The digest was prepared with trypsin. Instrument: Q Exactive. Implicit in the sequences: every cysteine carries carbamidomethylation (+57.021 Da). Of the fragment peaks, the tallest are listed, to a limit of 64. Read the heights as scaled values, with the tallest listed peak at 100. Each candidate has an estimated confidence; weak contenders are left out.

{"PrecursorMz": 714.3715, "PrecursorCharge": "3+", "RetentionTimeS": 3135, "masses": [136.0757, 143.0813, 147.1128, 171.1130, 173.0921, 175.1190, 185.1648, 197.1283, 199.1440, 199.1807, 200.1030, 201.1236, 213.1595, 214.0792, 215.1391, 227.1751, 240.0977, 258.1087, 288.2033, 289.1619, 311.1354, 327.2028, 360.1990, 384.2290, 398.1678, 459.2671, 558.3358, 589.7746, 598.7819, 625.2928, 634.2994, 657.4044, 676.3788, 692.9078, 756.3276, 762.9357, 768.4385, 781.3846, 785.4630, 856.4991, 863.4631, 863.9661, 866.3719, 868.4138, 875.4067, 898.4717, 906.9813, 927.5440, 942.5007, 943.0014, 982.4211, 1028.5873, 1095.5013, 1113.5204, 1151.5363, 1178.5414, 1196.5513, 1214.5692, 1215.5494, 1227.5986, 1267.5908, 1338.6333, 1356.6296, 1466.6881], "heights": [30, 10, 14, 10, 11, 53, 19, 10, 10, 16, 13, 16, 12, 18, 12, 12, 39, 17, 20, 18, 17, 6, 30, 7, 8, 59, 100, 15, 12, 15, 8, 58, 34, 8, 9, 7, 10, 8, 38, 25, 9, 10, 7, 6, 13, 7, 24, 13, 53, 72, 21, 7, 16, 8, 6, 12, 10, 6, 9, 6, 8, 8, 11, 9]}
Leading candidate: EQASSDRPELTAAQVVVAGGR
Confidence: high, 99%
Other contenders: n/a
Modifications: none
Theoretical neutral mass: 2140.0873 Da
Share of listed intensity explained: 74%
Backbone bonds with an ion: 13 of 20
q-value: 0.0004
Neutral mass: 2140.093 Da
Order not shown by the fragments: E1-Q2, S5-L10
What each peak is:
143.0813  int(AA)
171.1130  int(VA)
173.0921  int(TA)
175.1190  y_1
197.1283  int(LT-18)
199.1440  int(VV)
200.1030  int(QA)
215.1391  int(LT)
240.0977  b_2-18
258.1087  b_2
289.1619  y_3
311.1354  b_3-18
327.2028  int(QVV)
360.1990  y_4
398.1678  b_4-18
459.2671  y_5
558.3358  y_6
598.7819  b_11-18^2
634.2994  b_12-18^2
657.4044  y_7
756.3276  b_7-18
768.4385  y_8-17
785.4630  y_8
856.4991  y_9
863.4631  y_17^2
863.9661  y_17^2 isotope
898.4717  y_18-17^2
906.9813  y_18^2
927.5440  y_10
942.5007  y_19^2
943.0014  y_19^2 isotope
982.4211  b_9-18
1028.5873  y_11
1095.5013  b_10-18
1113.5204  b_10
1196.5513  b_11-18
1214.5692  b_11
1267.5908  b_12-18
1338.6333  b_13-18
1356.6296  b_13
1466.6881  b_14-18